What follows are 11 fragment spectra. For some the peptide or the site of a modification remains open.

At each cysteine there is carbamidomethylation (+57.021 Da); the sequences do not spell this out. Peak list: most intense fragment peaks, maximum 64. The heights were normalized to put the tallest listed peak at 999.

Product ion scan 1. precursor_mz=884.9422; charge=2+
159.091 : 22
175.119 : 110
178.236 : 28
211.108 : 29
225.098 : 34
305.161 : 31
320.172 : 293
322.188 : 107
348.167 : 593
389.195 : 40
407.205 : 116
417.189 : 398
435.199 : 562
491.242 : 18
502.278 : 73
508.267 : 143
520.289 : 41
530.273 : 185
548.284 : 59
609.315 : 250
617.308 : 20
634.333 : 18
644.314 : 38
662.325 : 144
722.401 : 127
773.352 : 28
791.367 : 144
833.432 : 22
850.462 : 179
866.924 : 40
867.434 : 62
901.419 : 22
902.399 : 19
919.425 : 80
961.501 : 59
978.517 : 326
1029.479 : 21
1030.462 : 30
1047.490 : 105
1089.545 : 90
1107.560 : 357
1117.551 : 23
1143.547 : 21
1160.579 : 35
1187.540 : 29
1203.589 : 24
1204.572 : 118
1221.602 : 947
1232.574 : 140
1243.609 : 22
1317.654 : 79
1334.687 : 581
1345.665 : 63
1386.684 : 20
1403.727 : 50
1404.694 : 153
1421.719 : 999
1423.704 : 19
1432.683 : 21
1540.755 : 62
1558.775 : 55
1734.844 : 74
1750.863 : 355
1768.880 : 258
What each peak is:
m/z 159.091: imm W
m/z 175.119: y1
m/z 211.108: b2
m/z 225.098: internal HS
m/z 305.161: y2-NH3
m/z 320.172: a3
m/z 322.188: y2
m/z 348.167: b3
m/z 407.205: a4
m/z 417.189: b4-H2O
m/z 435.199: b4
m/z 491.242: y3-NH3
m/z 508.267: y3
m/z 520.289: a5
m/z 530.273: b5-H2O
m/z 548.284: b5
m/z 609.315: y4
m/z 634.333: a6
m/z 644.314: b6-H2O
m/z 662.325: b6
m/z 722.401: y5
m/z 773.352: b7-H2O
m/z 791.367: b7
m/z 833.432: y6-NH3
m/z 850.462: y6
m/z 901.419: b8-H2O
m/z 902.399: b8-NH3
m/z 919.425: b8
m/z 978.517: y7
m/z 1029.479: b9-H2O
m/z 1030.462: b9-NH3
m/z 1047.490: b9
m/z 1089.545: y8-H2O
m/z 1107.560: y8
m/z 1143.547: b10-NH3
m/z 1160.579: b10
m/z 1203.589: y9-H2O
m/z 1204.572: y9-NH3
m/z 1221.602: y9
m/z 1243.609: b11-H2O
m/z 1317.654: y10-NH3
m/z 1334.687: y10
m/z 1404.694: y11-NH3
m/z 1421.719: y11
m/z 1540.755: y12-H2O
m/z 1558.775: y12
m/z 1768.880: precursor
Matches:
- LN(-17.03)HSLNEQQITWFR	likely

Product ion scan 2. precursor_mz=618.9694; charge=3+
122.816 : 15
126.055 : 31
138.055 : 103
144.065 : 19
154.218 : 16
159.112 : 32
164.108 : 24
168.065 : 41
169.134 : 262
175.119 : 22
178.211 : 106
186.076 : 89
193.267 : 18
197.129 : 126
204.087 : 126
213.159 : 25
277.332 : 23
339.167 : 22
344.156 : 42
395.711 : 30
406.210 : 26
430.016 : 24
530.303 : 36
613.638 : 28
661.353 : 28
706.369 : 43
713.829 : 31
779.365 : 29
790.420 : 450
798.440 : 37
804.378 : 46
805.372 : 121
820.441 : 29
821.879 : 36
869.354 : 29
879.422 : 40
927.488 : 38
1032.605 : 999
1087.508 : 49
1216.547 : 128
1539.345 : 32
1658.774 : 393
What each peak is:
m/z 169.134: a2
m/z 175.119: y1
m/z 197.129: b2
m/z 344.156: internal TNQ
m/z 395.711: y6++
m/z 530.303: y4
m/z 713.829: y11-NH3++
m/z 779.365: y12++
m/z 790.420: y6
m/z 879.422: y14++
m/z 927.488: y7
m/z 1087.508: y8
m/z 1216.547: y9
m/z 1658.774: y13
Matches:
- PVTNQVECHPYLNQR	near certain
PTMs: only the fixed ones; Formula: C79H123N25O25S; Intensity explained: 44%; Protein match: Alcohol dehydrogenase [NADP(+)]-like isoform X1 (LOC113492328, A0A7E5VBD0)

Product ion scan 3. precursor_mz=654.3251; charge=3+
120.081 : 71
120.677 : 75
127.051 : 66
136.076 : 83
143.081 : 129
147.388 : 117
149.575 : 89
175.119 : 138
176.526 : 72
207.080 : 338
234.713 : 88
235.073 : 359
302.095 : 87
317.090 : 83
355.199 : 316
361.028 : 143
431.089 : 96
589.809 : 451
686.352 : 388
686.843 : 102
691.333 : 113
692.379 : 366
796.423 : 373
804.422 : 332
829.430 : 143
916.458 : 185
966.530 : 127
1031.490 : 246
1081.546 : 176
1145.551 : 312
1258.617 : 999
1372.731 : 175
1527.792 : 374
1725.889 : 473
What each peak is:
m/z 120.081: imm F
m/z 175.119: y1
m/z 207.080: a2
m/z 235.073: b2
m/z 355.199: internal PTGV
m/z 686.352: y12++
m/z 692.379: y6
m/z 829.430: y7
m/z 916.458: y8
m/z 1031.490: y9
m/z 1258.617: y11
m/z 1527.792: y14
m/z 1725.889: y16
Matches:
- M(+15.99)SPTGVILNDSHAEVFAR via the M+1 peak	near certain
PTMs: oxidation on M1; Formula: C84H134N24O28S; Intensity explained: 57%

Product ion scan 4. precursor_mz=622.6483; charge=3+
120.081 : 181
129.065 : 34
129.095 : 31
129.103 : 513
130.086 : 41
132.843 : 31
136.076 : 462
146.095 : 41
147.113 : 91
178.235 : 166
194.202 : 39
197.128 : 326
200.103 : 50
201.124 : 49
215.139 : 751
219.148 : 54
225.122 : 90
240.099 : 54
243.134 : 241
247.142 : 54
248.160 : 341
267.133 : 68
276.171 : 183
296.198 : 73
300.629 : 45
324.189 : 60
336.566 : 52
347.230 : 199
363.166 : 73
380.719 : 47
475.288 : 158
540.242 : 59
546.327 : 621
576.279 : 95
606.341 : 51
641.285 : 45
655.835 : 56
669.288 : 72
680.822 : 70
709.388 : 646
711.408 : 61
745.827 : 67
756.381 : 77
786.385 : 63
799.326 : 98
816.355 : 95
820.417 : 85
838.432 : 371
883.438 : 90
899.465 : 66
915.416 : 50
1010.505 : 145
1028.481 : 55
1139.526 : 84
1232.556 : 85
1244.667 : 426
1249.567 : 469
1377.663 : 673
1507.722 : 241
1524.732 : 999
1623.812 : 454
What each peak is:
m/z 120.081: imm F
m/z 129.103: y1-H2O
m/z 130.086: y1-NH3
m/z 136.076: imm Y
m/z 147.113: y1
m/z 200.103: internal AQ
m/z 201.124: internal VT
m/z 215.139: a2
m/z 219.148: internal VF-CO
m/z 225.122: b2-H2O
m/z 243.134: b2
m/z 247.142: internal VF
m/z 248.160: y2
m/z 276.171: internal FK
m/z 324.189: b3-H2O
m/z 347.230: y3
m/z 363.166: internal YAQ
m/z 475.288: y4
m/z 546.327: y5
m/z 680.822: y12-NH3++
m/z 709.388: y6
m/z 820.417: y7-H2O
m/z 838.432: y7
m/z 1249.567: y11
m/z 1377.663: y12
m/z 1524.732: y13
m/z 1623.812: y14
Matches:
- ELVFKED(-18.01)GQEYAQVTK	toss-up
- ELVFKE(-18.01)DGQEYAQVTK	long shot
These differ only in where the modification sits.
Protein match: Eukaryotic translation initiation factor 4C (LOC118267011, A0A2H1WP48)

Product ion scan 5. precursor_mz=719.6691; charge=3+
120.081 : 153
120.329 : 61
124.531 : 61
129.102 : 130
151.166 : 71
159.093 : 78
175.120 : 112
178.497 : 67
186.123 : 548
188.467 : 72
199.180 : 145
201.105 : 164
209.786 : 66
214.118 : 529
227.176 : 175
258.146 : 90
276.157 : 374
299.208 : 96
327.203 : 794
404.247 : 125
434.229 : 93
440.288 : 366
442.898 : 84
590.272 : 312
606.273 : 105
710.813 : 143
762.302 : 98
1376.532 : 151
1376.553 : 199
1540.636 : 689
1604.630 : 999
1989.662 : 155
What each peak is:
m/z 129.102: y1-H2O
m/z 186.123: a2
m/z 199.180: internal LL-CO
m/z 214.118: b2
m/z 227.176: internal LL
m/z 258.146: y2-H2O
m/z 276.157: y2
m/z 299.208: a3
m/z 327.203: b3
m/z 440.288: b4
m/z 606.273: y5
m/z 1376.532: y13
m/z 1540.636: y15-CH4SO
m/z 1604.630: y15
Matches:
- NVLLLPMGAGDDM(+15.99)AHSQN(+0.98)EK	very likely
PTMs: oxidation on M13 and deamidation on N18; Formula: C89H145N25O33S2; Intensity explained: 71%

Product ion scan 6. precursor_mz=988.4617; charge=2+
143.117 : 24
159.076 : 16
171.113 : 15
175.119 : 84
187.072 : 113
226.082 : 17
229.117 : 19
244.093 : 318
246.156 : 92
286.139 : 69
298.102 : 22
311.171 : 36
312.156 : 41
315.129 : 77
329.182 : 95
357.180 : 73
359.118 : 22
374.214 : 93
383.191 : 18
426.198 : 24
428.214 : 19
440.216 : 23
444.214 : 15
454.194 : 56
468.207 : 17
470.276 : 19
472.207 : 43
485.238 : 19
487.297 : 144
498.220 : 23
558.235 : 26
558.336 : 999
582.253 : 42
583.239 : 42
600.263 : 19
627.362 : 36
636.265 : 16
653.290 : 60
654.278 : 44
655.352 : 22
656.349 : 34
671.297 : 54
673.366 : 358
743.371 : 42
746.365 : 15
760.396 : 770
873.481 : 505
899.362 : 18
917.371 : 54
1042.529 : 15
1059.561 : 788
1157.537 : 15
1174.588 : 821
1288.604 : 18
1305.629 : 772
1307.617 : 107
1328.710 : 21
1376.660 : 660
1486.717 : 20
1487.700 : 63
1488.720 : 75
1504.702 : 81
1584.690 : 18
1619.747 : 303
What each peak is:
m/z 143.117: internal GL-CO
m/z 159.076: a2
m/z 171.113: internal GL
m/z 175.119: y1
m/z 187.072: b2
m/z 226.082: b3-H2O
m/z 229.117: internal LD
m/z 244.093: b3
m/z 246.156: y2
m/z 286.139: internal GLD
m/z 315.129: internal DQA
m/z 329.182: a4
m/z 357.180: b4
m/z 374.214: y3
m/z 428.214: internal LDQA
m/z 454.194: b5-H2O
m/z 470.276: y4-NH3
m/z 472.207: b5
m/z 487.297: y4
m/z 558.336: y5
m/z 582.253: b6-H2O
m/z 583.239: b6-NH3
m/z 600.263: b6
m/z 653.290: b7-H2O
m/z 654.278: b7-NH3
m/z 671.297: b7
m/z 673.366: y6
m/z 743.371: y7-NH3
m/z 760.396: y7
m/z 873.481: y8
m/z 899.362: b9-H2O
m/z 917.371: b9
m/z 1042.529: y9-NH3
m/z 1059.561: y9
m/z 1174.588: y10
m/z 1288.604: y11-NH3
m/z 1305.629: y11
m/z 1376.660: y12
m/z 1486.717: y13-H2O
m/z 1487.700: y13-NH3
m/z 1584.690: b15-H2O
m/z 1619.747: y14
Matches:
- GEGLDQAMDWLSN(+0.98)ALQAR	near certain
PTMs: deamidation on N13; Formula: C83H130N24O30S; Intensity explained: 92%; Protein match: ADP-ribosylation factor-like protein 1 (LOC118263374, A0A9R0CW47)

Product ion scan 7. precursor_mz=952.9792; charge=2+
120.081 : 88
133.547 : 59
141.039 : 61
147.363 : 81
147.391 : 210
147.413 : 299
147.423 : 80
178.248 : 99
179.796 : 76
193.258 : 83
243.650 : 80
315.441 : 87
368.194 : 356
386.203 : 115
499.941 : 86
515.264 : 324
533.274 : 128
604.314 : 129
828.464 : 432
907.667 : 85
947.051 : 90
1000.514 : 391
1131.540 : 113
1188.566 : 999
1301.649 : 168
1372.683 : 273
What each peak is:
m/z 120.081: imm F
m/z 368.194: b3-H2O
m/z 386.203: b3
m/z 515.264: b4-H2O
m/z 533.274: b4
m/z 604.314: b5
m/z 828.464: y8
m/z 1000.514: y10
m/z 1131.540: y11
m/z 1188.566: y12
m/z 1301.649: y13
m/z 1372.683: y14
Matches:
- (+43.01)-IQTFAIGMGDSPDLVAAR	toss-up

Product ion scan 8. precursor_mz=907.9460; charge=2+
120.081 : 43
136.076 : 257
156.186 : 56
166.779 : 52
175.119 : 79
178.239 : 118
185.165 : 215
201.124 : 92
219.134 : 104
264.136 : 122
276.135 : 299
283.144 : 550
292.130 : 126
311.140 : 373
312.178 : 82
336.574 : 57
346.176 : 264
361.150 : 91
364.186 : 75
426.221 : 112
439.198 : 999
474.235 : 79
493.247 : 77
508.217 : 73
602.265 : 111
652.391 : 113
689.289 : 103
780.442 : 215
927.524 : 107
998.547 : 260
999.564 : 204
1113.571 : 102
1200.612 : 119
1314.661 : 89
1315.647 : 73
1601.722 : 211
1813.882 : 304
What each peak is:
m/z 120.081: imm F
m/z 175.119: y1
m/z 185.165: a2
m/z 312.178: y2
m/z 426.221: y3
m/z 652.391: y5
m/z 780.442: y6
m/z 927.524: y7
m/z 998.547: y8
m/z 1113.571: y9
m/z 1200.612: y10
m/z 1314.661: y11
m/z 1601.722: y14
m/z 1813.882: precursor
Matches:
- LVDGDNSDAFQLINHR via the M+1 peak	near certain
PTMs: none; Formula: C77H120N24O27; Intensity explained: 32%; Protein match: Ras-specific guanine nucleotide-releasing factor RalGPS2 (LOC113495587, A0A7E5VPT6)

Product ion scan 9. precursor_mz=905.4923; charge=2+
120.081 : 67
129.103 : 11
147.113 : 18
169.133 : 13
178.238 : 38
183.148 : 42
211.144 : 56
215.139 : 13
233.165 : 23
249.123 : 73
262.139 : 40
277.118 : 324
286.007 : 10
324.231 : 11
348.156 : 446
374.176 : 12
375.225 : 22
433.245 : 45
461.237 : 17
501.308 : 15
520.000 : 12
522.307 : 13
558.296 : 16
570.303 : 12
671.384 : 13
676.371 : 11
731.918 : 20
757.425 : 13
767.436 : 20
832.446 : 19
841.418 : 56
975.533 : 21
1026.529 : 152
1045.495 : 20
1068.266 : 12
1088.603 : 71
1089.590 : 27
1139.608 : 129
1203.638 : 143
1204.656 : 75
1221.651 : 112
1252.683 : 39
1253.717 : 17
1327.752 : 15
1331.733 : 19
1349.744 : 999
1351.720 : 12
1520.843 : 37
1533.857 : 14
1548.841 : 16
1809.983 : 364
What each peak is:
m/z 120.081: imm F
m/z 129.103: y1-H2O
m/z 147.113: y1
m/z 183.148: internal LP-CO
m/z 211.144: internal LP
m/z 249.123: a2
m/z 262.139: y2
m/z 277.118: b2
m/z 324.231: internal LPL
m/z 348.156: b3
m/z 375.225: y3
m/z 433.245: a4
m/z 461.237: b4
m/z 558.296: b5
m/z 570.303: y10++
m/z 671.384: b6
m/z 731.918: y13++
m/z 767.436: y14++
m/z 832.446: b15++
m/z 841.418: y7
m/z 1026.529: y9
m/z 1139.608: y10
m/z 1252.683: y11
m/z 1331.733: y12-H2O
m/z 1349.744: y12
m/z 1520.843: a14
m/z 1533.857: y14
m/z 1548.841: b14
m/z 1809.983: precursor
Matches:
- FEALPLIGKPEFALDK with a sodium ion in place of a proton (+21.982 Da); the site is not settled	very likely
Protein match: Pyrimidodiazepine synthase-like (LOC113501099, A0A7E5WB72)

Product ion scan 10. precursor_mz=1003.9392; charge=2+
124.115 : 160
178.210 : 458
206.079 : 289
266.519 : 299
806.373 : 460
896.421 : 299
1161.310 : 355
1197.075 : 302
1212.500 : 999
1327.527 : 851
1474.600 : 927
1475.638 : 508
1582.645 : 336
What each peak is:
m/z 806.373: y7
m/z 1212.500: y10
m/z 1327.527: y11
m/z 1474.600: y12
Matches:
- GSIQFFDYQN(+0.98)GSQTEER	very likely
PTMs: deamidation on N10; Formula: C86H123N23O33; Intensity explained: 52%; Protein match: LOW QUALITY PROTEIN: patronin-like (LOC113493110, A0A7E5VEM0)

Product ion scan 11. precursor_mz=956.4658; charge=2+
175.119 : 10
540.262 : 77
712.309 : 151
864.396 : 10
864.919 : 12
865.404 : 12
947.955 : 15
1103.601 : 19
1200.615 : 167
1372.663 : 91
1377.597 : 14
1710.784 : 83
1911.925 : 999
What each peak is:
m/z 175.119: y1
m/z 540.262: y4
m/z 712.309: y6
m/z 864.396: y15++
m/z 947.955: precursor-NH3++
m/z 1200.615: b11
m/z 1372.663: b13
m/z 1377.597: y12
m/z 1710.784: y15-NH3
m/z 1911.925: precursor
Matches:
- ALPPRPQPMPN(+0.98)GDMFSR	very likely
PTMs: deamidation on N11; Formula: C83H130N24O24S2; Intensity explained: 97%; Protein match: RNA-binding protein 4.1-like isoform X1 (LOC113504925, A0A7E5WR67)

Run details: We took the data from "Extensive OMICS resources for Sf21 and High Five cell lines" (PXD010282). Organisms in this study: Spodoptera frugiperda and Trichoplusia ni. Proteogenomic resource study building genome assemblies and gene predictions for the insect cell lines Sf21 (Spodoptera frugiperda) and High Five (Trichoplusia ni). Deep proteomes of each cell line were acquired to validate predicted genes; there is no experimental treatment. Digested with trypsin. These are deconvoluted peaks, so an ion of higher charge, the precursor included, can appear at its 1+ m/z.